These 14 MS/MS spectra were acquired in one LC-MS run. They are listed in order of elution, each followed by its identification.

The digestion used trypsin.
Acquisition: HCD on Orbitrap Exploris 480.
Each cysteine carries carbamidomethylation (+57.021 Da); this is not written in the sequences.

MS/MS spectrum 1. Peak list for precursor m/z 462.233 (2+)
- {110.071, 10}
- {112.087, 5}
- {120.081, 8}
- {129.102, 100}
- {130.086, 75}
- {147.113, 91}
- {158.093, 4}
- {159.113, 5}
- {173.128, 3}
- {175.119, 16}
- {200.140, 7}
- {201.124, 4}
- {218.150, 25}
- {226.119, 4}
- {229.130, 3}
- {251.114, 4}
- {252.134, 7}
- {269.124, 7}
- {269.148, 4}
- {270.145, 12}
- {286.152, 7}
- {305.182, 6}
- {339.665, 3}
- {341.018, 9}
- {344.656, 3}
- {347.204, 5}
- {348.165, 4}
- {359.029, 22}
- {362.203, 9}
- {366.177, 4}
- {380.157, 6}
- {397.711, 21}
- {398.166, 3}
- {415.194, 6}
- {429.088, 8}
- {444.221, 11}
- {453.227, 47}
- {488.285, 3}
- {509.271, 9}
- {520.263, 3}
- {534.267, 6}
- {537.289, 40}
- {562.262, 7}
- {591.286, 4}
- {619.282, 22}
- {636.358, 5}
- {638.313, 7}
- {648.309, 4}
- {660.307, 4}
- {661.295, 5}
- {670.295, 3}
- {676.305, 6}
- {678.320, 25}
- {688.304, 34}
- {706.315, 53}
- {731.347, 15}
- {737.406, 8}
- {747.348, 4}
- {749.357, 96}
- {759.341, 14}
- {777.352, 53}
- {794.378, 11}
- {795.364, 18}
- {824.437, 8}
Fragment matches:
y1 +K: 147.11
y2 +A: 218.15
y3 +S: 305.18
y4 +G: 362.20
y5 +F: 509.27
y6 +E: 638.31
y7^2 +R: 397.71
b2 +ER: 286.15
b3 +E: 415.19
b4 +F: 562.26
b5 +G: 619.28
b6 +S: 706.32
b7 +A: 777.35
y1-H2O: 129.10
y1-NH3: 130.09
y2-H2O: 200.14
y2-NH3: 201.12
b2-NH3: 269.12
b3-NH3: 398.17
b6-H2O: 688.30
b6-H2O^2: 344.66
b7-H2O: 759.34
a4: 534.27
a5: 591.29
a6: 678.32
a7: 749.36
p-H2O^2: 453.23
immonium R-NH3: 112.09
immonium F: 120.08
Match: EREFGSAK
Conf.: 0.99
Also possible: none
Theoretical neutral mass: 922.4508 Da

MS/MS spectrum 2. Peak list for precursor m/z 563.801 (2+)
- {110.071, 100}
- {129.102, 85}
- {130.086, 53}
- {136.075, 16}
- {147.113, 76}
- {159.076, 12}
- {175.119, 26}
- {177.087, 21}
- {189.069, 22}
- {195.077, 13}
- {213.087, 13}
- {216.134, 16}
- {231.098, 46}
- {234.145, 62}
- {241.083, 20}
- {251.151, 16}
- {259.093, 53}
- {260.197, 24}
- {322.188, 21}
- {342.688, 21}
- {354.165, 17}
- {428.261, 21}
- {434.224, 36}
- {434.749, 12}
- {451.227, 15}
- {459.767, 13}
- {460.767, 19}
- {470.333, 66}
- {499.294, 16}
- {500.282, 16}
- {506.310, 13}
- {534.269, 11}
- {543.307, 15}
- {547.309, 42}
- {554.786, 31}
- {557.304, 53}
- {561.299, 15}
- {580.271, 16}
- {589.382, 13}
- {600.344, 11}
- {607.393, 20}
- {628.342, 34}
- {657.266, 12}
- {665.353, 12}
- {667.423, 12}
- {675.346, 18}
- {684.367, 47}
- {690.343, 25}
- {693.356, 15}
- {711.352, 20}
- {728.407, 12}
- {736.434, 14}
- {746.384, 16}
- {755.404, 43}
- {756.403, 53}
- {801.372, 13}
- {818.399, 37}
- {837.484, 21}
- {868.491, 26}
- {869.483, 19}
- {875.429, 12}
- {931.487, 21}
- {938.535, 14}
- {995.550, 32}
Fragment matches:
y1 +K: 147.11
y2 +L: 260.20
y4 +PL: 470.33
y5 +H: 607.39
y6 +E: 736.43
y7 +T: 837.48
y8 +T: 938.54
y9 +G: 995.55
b2 +MG: 189.07
b6: 657.27
y1-H2O: 129.10
y1-NH3: 130.09
y8-H2O^2: 460.77
immonium H: 110.07
Match: MGTTEHPLLK
Conf.: 0.99
Also possible: none
Theoretical neutral mass: 1125.5852 Da
Further peaks fit a co-eluting peptide: RSALEAQLQEEREK (3+, m/z 562.96): b4 428.26, b5 557.30, y4 561.30, b6 628.34, y5 690.34, b7 756.40, y6 818.40, b8 869.48, y7 931.49

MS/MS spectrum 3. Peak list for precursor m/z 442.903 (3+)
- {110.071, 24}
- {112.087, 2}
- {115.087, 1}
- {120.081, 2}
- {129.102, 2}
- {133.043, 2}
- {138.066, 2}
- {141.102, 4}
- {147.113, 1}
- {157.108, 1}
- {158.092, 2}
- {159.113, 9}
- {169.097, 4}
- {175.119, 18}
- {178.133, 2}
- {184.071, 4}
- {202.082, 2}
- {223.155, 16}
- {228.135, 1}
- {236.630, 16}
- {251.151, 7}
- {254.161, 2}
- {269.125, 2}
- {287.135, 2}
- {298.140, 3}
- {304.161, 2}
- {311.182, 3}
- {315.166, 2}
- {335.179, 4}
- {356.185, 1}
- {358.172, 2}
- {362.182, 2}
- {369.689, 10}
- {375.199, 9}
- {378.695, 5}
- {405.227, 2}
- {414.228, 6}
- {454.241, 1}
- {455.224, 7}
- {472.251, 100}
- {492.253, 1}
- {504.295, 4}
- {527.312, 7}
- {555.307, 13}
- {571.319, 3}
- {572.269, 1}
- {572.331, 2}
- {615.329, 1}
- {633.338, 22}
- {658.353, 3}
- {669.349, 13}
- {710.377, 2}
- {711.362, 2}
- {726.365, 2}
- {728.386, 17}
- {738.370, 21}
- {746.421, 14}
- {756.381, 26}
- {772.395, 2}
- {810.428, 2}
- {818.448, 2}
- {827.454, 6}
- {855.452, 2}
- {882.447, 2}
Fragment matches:
y1 +R: 175.12
y2 +E: 304.16
y3 +A: 375.20
y4 +P: 472.25
y4^2: 236.63
y5 +V: 571.32
y6 +S: 658.35
y7 +N: 772.40
b2 +RP: 254.16
b3 +G: 311.18
b5 +MI: 555.31
b6 +N: 669.35
b6^2: 335.18
b7 +S: 756.38
b7^2: 378.70
b8 +V: 855.45
y1-H2O: 157.11
y1-NH3: 158.09
y2-NH3: 287.14
y3-NH3: 358.17
y4-H2O: 454.24
y4-NH3: 455.22
b7-H2O: 738.37
b7-H2O^2: 369.69
a5: 527.31
a7: 728.39
a8: 827.45
internal PA-CO: 141.10
internal PA: 169.10
internal NS-H2O: 184.07
internal NS: 202.08
internal IN: 228.14
internal PAE: 298.14
internal INS: 315.17
immonium R-NH3: 112.09
Match: RPGMINSVPAER
Conf.: 0.99
Also possible: none
Theoretical neutral mass: 1325.6874 Da
Further peaks fit a co-eluting peptide: HIEVMVR (2+, m/z 442.24): b2 251.15, y3 405.23, y4 504.30, y5 633.34, y6 746.42

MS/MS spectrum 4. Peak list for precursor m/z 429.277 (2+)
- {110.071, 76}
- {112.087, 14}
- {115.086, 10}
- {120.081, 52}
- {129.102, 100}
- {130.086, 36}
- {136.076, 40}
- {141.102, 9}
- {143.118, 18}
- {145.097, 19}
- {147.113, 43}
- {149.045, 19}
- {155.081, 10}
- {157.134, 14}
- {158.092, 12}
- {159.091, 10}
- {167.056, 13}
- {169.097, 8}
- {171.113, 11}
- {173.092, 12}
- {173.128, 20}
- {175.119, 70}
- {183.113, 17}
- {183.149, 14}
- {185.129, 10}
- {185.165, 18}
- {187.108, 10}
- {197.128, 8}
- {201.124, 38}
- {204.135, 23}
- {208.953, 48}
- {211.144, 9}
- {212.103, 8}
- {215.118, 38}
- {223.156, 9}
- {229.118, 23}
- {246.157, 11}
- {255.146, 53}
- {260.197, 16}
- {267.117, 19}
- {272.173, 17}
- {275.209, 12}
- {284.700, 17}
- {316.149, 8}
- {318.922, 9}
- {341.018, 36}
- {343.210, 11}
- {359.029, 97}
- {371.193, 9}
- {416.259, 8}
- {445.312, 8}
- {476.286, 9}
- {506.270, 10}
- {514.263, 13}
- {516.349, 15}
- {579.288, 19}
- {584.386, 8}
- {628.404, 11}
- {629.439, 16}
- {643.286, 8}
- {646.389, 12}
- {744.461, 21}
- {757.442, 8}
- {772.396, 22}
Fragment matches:
y1 +K: 147.11
y2 +K: 275.21
y4 +AV: 445.31
y5 +A: 516.35
y6 +L: 629.44
y7 +D: 744.46
b2 +LD: 229.12
y1-H2O: 129.10
y1-NH3: 130.09
a2: 201.12
Match: LDLAAVKK
Conf.: 0.99
Also possible: none
Theoretical neutral mass: 856.5382 Da

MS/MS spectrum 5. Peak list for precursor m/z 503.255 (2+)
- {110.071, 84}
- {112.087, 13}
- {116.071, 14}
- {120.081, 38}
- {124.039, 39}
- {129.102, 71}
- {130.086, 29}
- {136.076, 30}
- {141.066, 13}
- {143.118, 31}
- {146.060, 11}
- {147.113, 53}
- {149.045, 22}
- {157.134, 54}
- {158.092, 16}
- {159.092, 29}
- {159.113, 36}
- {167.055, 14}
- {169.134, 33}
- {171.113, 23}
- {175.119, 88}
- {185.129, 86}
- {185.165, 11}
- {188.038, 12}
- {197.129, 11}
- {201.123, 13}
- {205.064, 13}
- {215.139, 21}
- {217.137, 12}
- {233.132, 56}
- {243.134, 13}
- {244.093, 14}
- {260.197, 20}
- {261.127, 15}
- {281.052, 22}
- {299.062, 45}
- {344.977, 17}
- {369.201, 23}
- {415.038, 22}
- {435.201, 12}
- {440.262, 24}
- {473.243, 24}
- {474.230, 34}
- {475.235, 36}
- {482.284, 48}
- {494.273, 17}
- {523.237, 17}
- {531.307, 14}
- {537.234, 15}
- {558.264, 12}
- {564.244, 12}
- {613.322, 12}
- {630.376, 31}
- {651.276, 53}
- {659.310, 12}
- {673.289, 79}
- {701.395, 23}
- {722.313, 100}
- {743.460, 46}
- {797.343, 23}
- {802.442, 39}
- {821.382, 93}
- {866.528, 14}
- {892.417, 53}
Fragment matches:
y1 +R: 175.12
y3 +ME: 435.20
y4 +E: 564.24
y5 +S: 651.28
y6 +A: 722.31
y7 +V: 821.38
y8 +A: 892.42
b2 +IA: 185.13
y1-NH3: 158.09
a2: 157.13
immonium R-NH3: 112.09
Match: IAVASEMER
Conf.: 0.99
Also possible: none
Theoretical neutral mass: 1004.4961 Da

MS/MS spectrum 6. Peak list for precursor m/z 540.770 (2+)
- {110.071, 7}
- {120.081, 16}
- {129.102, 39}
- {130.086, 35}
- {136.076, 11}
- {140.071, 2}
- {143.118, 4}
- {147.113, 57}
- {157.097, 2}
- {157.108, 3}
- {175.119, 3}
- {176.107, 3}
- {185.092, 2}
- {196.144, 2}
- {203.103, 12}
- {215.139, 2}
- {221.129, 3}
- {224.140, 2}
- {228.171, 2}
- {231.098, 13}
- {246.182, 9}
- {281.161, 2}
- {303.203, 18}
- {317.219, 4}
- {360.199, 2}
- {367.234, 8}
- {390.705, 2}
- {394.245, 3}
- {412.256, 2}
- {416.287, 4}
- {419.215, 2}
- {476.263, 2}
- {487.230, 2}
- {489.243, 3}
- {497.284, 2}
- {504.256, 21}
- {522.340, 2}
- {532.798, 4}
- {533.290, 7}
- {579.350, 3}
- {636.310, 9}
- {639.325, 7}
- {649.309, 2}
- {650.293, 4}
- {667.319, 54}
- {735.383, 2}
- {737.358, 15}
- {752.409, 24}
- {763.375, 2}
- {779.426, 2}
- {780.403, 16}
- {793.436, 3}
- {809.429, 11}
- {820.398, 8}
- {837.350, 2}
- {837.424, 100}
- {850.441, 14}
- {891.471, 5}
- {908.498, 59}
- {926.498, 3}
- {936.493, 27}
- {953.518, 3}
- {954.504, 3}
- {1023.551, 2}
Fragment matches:
y1 +R: 175.12
y3 +NA: 360.20
y4 +E: 489.24
y5 +F: 636.31
y6 +T: 737.36
y7 +L: 850.44
b2 +TE: 231.10
y1-H2O: 157.11
a2: 203.10
immonium F: 120.08
Match: TELTFENAR
Conf.: 0.90
Also possible: none
Theoretical neutral mass: 1079.5247 Da

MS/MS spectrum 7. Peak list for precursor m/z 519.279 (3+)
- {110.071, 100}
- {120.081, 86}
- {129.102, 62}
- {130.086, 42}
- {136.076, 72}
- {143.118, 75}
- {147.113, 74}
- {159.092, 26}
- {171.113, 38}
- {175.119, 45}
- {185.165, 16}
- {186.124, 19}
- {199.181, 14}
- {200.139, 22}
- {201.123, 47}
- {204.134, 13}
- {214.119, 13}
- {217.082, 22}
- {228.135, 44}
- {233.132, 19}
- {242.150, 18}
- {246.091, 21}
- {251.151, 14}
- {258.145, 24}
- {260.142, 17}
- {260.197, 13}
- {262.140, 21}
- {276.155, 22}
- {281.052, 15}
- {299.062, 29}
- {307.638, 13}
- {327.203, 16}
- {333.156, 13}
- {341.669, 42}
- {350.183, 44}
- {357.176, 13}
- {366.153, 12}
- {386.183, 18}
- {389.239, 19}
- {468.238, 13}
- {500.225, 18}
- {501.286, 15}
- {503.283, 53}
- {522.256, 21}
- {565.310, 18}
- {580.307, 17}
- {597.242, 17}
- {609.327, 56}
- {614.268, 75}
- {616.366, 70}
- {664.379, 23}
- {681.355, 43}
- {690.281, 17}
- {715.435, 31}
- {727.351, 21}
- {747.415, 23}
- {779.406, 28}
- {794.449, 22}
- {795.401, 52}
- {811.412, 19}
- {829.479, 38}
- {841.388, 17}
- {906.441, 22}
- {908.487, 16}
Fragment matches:
y1 +K: 147.11
y2 +E: 276.16
y3 +L: 389.24
y4 +N: 503.28
y5 +L: 616.37
y6 +V: 715.44
y7 +N: 829.48
b3 +FTH: 386.18
b4 +N: 500.23
b5 +N: 614.27
b5^2: 307.64
b6 +I: 727.35
b7 +N: 841.39
y1-H2O: 129.10
y1-NH3: 130.09
y2-H2O: 258.15
b5-NH3: 597.24
internal INV: 327.20
internal NLE: 357.18
internal HNN: 366.15
immonium H: 110.07
immonium F: 120.08
Match: FTHNNINVLNLEK
Conf.: 0.99
Also possible: none
Theoretical neutral mass: 1554.8154 Da

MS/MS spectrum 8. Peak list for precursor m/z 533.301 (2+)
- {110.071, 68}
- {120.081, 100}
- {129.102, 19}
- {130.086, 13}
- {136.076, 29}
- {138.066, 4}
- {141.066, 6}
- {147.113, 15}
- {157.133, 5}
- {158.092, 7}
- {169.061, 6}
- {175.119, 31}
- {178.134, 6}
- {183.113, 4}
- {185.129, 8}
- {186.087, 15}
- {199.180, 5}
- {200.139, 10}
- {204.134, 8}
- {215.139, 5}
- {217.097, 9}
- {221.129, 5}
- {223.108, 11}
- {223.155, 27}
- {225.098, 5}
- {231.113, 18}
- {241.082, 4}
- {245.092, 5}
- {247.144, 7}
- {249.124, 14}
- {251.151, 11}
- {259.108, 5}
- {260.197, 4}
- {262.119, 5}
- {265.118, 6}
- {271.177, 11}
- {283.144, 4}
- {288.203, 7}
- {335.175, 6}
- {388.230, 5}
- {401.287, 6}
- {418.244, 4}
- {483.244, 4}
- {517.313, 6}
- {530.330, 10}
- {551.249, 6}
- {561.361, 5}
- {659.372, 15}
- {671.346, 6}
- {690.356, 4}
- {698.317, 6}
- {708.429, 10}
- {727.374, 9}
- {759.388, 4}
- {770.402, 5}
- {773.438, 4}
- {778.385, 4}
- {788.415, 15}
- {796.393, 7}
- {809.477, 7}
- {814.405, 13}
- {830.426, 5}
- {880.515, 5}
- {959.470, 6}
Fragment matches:
y1 +K: 147.11
y2 +I: 260.20
y5 +STL: 561.36
y6 +F: 708.43
y7 +T: 809.48
y8 +A: 880.52
b2 +AN: 186.09
y1-H2O: 129.10
y1-NH3: 130.09
b2-NH3: 169.06
a2: 158.09
immonium F: 120.08
Match: ANATFSTLIK
Conf.: 0.99
Also possible: none
Theoretical neutral mass: 1064.5866 Da
Further peaks fit a co-eluting peptide: IAAEGTVEAYIHGGGR (3+, m/z 534.28): y1 175.12, b2 185.13, y5 483.24, y7 759.39, y8 830.43, y9 959.47

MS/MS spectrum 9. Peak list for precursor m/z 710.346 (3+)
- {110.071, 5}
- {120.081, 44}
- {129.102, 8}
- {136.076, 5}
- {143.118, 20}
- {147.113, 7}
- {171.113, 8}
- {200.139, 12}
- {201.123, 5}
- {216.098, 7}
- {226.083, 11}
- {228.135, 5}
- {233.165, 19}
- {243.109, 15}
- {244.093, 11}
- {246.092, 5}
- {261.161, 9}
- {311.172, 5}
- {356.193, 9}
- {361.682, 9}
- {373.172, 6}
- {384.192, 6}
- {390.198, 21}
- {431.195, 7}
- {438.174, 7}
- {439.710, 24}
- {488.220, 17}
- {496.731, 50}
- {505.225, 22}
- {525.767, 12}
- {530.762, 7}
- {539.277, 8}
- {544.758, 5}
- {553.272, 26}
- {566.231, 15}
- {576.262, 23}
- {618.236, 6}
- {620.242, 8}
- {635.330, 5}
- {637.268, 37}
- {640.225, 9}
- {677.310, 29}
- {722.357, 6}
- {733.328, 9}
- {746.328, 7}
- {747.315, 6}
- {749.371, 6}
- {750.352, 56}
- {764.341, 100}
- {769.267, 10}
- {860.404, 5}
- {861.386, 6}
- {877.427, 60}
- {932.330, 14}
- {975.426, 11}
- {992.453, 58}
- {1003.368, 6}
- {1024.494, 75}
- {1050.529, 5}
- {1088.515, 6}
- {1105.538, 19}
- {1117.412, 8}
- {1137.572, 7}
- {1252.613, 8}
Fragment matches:
y1 +K: 147.11
y3 +NE: 390.20
y4 +D: 505.23
y5 +A: 576.26
y6 +T: 677.31
y7 +S: 764.34
y8 +I: 877.43
y9 +F: 1024.49
y10 +I: 1137.57
b2 +NE: 244.09
b4 +GH: 438.17
b5 +Q: 566.23
b6 +A: 637.27
b7 +I: 750.35
b8^2 +Q: 439.71
b9 +N: 992.45
b9^2: 496.73
b10 +I: 1105.54
b10^2: 553.27
b11 +F: 1252.61
y1-H2O: 129.10
y3-NH3: 373.17
y7-H2O: 746.33
y7-NH3: 747.32
b2-H2O: 226.08
b6-NH3: 620.24
b7-NH3: 733.33
b8-H2O: 860.40
b8-NH3: 861.39
b8-NH3^2: 431.20
b9-NH3: 975.43
b9-NH3^2: 488.22
b10-NH3: 1088.52
b10-NH3^2: 544.76
a2: 216.10
a7: 722.36
internal NI-CO: 200.14
internal IS: 201.12
internal NI: 228.14
internal IF-CO: 233.17
internal QN: 243.11
internal IF: 261.16
internal IQN: 356.19
immonium H: 110.07
immonium F: 120.08
Match: NEGHQAIQNIFISTADNEK
Conf.: 0.99
Also possible: none
Theoretical neutral mass: 2128.0185 Da

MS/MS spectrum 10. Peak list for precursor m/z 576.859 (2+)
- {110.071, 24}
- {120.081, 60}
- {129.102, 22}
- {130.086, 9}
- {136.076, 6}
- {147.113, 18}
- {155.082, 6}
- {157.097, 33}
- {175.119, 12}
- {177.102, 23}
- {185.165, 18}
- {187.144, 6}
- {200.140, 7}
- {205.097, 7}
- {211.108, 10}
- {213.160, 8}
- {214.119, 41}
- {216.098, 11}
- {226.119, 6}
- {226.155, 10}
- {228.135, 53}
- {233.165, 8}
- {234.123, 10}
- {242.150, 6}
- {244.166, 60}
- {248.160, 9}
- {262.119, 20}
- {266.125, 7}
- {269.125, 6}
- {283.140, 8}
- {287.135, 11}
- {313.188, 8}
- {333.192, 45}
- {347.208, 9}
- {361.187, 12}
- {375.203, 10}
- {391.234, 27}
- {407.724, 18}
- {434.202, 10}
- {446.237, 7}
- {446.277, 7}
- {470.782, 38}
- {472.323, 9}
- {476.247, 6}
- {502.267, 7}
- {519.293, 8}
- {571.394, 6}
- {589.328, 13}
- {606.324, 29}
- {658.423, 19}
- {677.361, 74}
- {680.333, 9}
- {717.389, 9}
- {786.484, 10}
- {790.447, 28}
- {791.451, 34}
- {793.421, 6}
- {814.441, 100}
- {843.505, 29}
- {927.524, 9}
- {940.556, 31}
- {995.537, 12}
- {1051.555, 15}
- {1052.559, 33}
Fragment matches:
y1 +R: 175.12
y4 +LLA: 472.32
y5 +V: 571.39
y6 +S: 658.42
y7 +Q: 786.48
y8 +G: 843.51
y9 +P: 940.56
y9^2: 470.78
b2 +VL: 213.16
a2: 185.17
Match: VLPGQSVLLAR
Conf.: 0.90
Also possible: none
Theoretical neutral mass: 1151.7026 Da

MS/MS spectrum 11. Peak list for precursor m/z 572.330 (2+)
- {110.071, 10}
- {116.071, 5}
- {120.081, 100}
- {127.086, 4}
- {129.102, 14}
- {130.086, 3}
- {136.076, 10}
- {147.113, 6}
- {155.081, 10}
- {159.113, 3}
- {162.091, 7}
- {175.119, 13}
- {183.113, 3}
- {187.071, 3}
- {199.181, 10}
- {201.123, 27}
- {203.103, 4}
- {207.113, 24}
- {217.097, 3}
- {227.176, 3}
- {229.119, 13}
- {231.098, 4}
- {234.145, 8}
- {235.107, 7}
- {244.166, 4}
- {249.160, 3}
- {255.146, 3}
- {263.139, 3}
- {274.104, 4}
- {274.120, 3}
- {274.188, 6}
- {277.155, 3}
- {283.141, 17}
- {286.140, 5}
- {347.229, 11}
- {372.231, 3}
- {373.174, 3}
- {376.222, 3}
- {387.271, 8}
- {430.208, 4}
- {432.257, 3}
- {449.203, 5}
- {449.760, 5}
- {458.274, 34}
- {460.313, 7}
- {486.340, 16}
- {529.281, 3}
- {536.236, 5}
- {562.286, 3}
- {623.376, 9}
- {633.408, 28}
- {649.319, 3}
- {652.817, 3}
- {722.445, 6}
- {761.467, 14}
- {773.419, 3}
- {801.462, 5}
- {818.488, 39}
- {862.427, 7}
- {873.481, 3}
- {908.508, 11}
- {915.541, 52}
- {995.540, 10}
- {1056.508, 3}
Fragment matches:
y1 +R: 175.12
y2 +V: 274.19
y3 +I: 387.27
y4 +V: 486.34
y5 +F: 633.41
y6 +Q: 761.47
y7 +G: 818.49
y8 +P: 915.54
y8^2: 458.27
b2 +VE: 229.12
y7-NH3: 801.46
y8-NH3^2: 449.76
a2: 201.12
internal PG-CO: 127.09
internal PG: 155.08
internal PGQ: 283.14
internal PGQF: 430.21
internal PGQFV: 529.28
immonium F: 120.08
Match: VEPGQFVIVR
Conf.: 0.99
Also possible: none
Theoretical neutral mass: 1142.6448 Da
Further peaks fit a co-eluting peptide: FSGEVYILSK (2+, m/z 571.81): y1 147.11, y2 234.15, b2 235.11, y3 347.23, y4 460.31, y5 623.38, y6 722.45, y8 908.51, y9 995.54

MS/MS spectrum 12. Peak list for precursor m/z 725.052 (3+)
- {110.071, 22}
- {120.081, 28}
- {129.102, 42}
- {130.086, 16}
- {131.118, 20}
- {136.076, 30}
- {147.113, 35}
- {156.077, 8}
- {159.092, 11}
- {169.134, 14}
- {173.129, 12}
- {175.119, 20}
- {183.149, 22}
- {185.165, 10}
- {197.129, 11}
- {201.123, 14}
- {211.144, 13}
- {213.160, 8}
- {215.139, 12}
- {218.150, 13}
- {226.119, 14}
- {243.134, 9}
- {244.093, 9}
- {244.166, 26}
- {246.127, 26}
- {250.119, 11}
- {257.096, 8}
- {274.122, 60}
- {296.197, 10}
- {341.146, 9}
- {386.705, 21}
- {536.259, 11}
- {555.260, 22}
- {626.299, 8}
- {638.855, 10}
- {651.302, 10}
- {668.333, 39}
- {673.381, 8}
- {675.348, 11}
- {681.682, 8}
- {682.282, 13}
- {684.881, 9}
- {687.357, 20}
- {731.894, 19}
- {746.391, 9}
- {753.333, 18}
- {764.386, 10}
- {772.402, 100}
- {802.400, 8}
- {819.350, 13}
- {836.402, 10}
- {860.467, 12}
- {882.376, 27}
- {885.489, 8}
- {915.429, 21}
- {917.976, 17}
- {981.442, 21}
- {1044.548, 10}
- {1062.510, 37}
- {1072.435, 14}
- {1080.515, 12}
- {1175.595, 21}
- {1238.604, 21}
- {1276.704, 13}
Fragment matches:
y1 +K: 147.11
y2 +A: 218.15
y12: 1276.70
y12^2: 638.86
y13^2 +W: 731.89
y16^2 +GSI: 860.47
y17^2 +D: 917.98
y19^3 +PQ: 687.36
b2 +LP: 211.14
y1-H2O: 129.10
y1-NH3: 130.09
y2-NH3: 201.12
a2: 183.15
immonium Y: 136.08
immonium W: 159.09
Match: LPQDGSIWGSNYIRPSALAK
Conf.: 0.90
Also possible: none
Theoretical neutral mass: 2172.1328 Da

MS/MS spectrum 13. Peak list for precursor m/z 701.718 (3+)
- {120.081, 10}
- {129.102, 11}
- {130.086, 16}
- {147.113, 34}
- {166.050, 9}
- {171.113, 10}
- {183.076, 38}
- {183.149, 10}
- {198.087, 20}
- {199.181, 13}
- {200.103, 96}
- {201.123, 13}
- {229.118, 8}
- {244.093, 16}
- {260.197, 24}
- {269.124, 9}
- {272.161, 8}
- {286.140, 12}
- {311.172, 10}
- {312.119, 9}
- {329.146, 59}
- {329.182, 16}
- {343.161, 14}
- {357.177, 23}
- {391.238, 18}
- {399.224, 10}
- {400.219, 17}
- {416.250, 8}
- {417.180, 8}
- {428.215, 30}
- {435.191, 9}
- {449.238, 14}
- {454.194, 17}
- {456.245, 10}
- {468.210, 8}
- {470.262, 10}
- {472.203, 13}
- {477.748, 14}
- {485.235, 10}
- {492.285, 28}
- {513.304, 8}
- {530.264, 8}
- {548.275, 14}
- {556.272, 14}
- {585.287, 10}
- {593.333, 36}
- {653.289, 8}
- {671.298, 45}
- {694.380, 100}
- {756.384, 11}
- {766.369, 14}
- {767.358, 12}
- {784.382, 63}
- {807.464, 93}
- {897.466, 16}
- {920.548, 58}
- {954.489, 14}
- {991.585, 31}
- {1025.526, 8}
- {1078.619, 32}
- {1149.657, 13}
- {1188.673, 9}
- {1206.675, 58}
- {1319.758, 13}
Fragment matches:
y1 +K: 147.11
y2 +I: 260.20
y3 +M: 391.24
y4 +T: 492.29
y5 +T: 593.33
y6 +T: 694.38
y7 +L: 807.46
y8 +L: 920.55
y9 +A: 991.59
y10 +S: 1078.62
y11 +A: 1149.66
y12 +G: 1206.68
y13 +I: 1319.76
b2 +AQ: 200.10
b3 +E: 329.15
b4 +V: 428.22
b5 +G: 485.24
b6 +A: 556.27
b7 +D: 671.30
b8 +I: 784.38
b9 +I: 897.47
b10 +G: 954.49
b11 +A: 1025.53
y1-H2O: 129.10
y1-NH3: 130.09
y12-H2O: 1188.67
b2-NH3: 183.08
b3-NH3: 312.12
b5-NH3: 468.21
b7-H2O: 653.29
b8-H2O: 766.37
b8-NH3: 767.36
a4: 400.22
a8: 756.38
internal IG: 171.11
internal EV-CO: 201.12
internal EV: 229.12
internal GAD: 244.09
internal SAL: 272.16
internal EVG: 286.14
internal IGAS: 329.18
internal VGAD: 343.16
internal QEV: 357.18
internal DIIG: 399.22
internal TTTM: 435.19
Match: AQEVGADIIGASALLTTTMIK
Conf.: 0.99
Also possible: none
Theoretical neutral mass: 2102.1293 Da

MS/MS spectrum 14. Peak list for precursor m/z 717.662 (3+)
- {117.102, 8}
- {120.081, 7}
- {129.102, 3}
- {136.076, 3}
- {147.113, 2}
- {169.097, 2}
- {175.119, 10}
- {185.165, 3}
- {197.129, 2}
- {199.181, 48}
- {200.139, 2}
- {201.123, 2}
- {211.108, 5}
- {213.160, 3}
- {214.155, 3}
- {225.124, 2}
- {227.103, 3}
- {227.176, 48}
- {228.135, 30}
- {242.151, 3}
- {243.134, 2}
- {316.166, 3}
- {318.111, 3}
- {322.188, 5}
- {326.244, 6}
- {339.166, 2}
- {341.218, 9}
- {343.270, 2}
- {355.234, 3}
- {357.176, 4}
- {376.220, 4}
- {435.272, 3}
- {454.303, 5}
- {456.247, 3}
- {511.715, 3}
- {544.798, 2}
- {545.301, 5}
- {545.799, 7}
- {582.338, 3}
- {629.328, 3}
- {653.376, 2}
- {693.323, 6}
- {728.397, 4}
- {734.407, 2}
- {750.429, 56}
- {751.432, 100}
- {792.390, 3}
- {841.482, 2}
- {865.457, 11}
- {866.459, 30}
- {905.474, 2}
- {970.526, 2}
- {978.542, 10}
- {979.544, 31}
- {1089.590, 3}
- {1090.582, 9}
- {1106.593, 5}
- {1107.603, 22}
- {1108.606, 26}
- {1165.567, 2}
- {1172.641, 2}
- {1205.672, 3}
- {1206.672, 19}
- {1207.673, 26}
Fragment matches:
y1 +R: 175.12
y5: 693.32
y6 +V: 792.39
y7 +L: 905.47
y9 +ME: 1165.57
b3 +ADM: 318.11
y5-CH4SO: 629.33
y6-CH4SO: 728.40
y7-CH4SO: 841.48
y8-CH4SO: 970.53
Match: ADMVDDPELMELVEM[Oxidation]EIR
Conf.: 0.90
Also possible: none
Theoretical neutral mass: 2149.9581 Da
Further peaks fit a co-eluting peptide: LIVQLDPAFIFR (2+, m/z 716.42): b2 227.18, y2 322.19, b3 326.24, y3 435.27, b4 454.30, y4 582.34, y5 653.38, y6 750.43, y7 865.46, y8 978.54, y9 1106.59, y10 1205.67